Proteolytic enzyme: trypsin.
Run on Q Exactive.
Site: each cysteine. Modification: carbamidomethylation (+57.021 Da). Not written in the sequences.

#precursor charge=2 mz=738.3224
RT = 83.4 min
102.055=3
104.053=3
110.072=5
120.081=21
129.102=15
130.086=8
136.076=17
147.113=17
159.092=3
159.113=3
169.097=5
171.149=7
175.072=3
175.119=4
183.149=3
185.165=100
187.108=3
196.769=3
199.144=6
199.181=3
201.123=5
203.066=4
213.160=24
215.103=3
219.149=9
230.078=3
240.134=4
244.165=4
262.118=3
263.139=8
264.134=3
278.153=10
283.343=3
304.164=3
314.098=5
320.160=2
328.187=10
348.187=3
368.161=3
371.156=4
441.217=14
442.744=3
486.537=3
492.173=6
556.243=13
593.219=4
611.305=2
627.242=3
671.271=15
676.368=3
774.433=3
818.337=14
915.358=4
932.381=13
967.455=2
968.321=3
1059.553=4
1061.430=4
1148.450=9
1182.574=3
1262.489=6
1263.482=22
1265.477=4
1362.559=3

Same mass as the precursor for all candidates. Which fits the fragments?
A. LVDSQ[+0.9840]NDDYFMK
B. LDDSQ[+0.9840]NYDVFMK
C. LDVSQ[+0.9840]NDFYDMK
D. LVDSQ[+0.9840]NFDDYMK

D, sequence LVDSQ[+0.9840]NFDDYMK.

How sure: probable
Alternative assignments: LVDSQN[+0.9840]FDDYMK [unlikely]
Peaks accounted for under the best match: Imm-M = 104.053, Imm-F = 120.081, y1-H2O = 129.102, y1-NH3 = 130.086, Imm-Y = 136.076, y1 = 147.113, int. DS-CO = 175.072, a2 = 185.165, int. VD-CO = 187.108, int. DS = 203.066, b2 = 213.160, int. VD = 215.103, int. NF = 262.118, y2 = 278.153, b3 = 328.187, y3 = 441.217, int. NFDD = 492.173, y4 = 556.243, y5 = 671.271, y6 = 818.337, y7-NH3 = 915.358, y7 = 932.381, y8 = 1061.430, y9 = 1148.450, y10 = 1263.482, y11 = 1362.559